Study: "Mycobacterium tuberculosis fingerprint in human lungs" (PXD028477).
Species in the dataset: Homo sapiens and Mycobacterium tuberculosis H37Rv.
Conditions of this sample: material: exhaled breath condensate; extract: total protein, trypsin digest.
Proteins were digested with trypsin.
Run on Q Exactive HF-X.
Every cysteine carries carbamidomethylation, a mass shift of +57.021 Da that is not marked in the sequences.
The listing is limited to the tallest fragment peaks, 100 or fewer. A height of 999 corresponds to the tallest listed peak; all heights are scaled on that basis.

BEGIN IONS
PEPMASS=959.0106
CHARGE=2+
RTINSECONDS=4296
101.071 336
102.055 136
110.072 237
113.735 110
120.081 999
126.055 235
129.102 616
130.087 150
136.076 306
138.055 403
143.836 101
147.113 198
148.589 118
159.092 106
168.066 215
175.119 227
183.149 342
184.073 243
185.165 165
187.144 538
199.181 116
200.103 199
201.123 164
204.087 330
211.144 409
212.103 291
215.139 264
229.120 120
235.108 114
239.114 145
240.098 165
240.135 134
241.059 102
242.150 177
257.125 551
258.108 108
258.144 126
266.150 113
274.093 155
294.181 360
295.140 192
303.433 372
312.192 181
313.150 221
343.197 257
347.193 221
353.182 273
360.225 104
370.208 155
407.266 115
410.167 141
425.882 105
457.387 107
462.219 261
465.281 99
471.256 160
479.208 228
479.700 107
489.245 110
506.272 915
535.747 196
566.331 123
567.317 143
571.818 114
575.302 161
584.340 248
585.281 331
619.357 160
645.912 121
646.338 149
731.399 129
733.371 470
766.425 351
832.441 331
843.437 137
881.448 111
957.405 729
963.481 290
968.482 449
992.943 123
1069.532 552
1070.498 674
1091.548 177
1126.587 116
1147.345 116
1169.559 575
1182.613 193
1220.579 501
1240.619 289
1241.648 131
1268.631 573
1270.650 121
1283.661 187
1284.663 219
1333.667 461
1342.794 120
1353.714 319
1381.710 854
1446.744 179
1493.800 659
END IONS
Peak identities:
147.113 y(1) +K
347.193 y(3) +AE
462.219 y(4) +D
575.302 y(5) +L
646.338 y(6) +A
733.371 y(7) +S
832.441 y(8) +V
963.481 y(9) +M
1091.548 y(10) +Q
1220.579 y(11) +E
1333.667 y(12) +L
1446.744 y(13) +L
215.139 b(2) +TI
343.197 b(3) +Q
471.256 b(4) +Q
584.340 b(5) +L
129.102 y(1)-H2O
130.087 y(1)-NH3
258.144 y(2)-H2O
566.331 b(5)-H2O
567.317 b(5)-NH3
187.144 a(2)
370.208 int. IQQ
101.071 Imm-Q
102.055 Imm-E
ID: TIQQLLEQMVSALDAEK, probability 90%
Modified residues: none
Error: +7.4 ppm
Matched intensity: 25%
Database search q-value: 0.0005
From protein: Inter-alpha-trypsin inhibitor heavy chain H4 (ITIH4, Q3T052)
Neutral mass: 1916.007 Da
Peptide ends: one end was not made by the enzyme
Order not shown by the fragments: T1-I2, A15-E16